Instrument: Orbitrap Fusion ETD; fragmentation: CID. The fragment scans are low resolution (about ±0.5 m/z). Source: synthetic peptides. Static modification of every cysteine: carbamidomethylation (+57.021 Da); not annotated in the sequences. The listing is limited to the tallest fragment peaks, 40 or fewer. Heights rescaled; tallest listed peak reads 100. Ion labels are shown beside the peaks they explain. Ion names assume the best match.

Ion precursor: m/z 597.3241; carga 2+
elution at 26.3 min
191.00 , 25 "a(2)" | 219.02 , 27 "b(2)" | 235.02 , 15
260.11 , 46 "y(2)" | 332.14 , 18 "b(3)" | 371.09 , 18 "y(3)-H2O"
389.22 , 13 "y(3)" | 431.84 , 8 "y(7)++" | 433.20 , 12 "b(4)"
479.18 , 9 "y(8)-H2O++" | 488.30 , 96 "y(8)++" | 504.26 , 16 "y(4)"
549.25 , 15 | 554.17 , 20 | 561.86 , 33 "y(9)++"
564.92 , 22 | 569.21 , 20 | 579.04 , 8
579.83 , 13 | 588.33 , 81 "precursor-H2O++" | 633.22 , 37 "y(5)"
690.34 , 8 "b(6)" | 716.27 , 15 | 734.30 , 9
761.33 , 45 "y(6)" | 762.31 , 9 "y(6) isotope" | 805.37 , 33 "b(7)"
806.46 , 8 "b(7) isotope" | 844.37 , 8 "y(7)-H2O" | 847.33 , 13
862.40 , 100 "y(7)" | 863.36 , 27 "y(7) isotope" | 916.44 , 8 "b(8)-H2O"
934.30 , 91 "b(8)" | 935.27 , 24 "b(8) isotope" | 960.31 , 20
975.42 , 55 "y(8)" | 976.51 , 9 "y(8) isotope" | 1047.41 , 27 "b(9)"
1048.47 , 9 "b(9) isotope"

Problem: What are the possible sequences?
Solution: AFLTKEDELK (prob. 0.99)

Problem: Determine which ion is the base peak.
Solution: That peak, m/z 862.40, is y(7): the last 7 residues (TKEDELK), charge 1+.

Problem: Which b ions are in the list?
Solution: b2, b3, b4, b6, b7, b8 and b9.

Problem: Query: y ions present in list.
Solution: y2, y3, y4, y5, y6, y7, y8 and y9.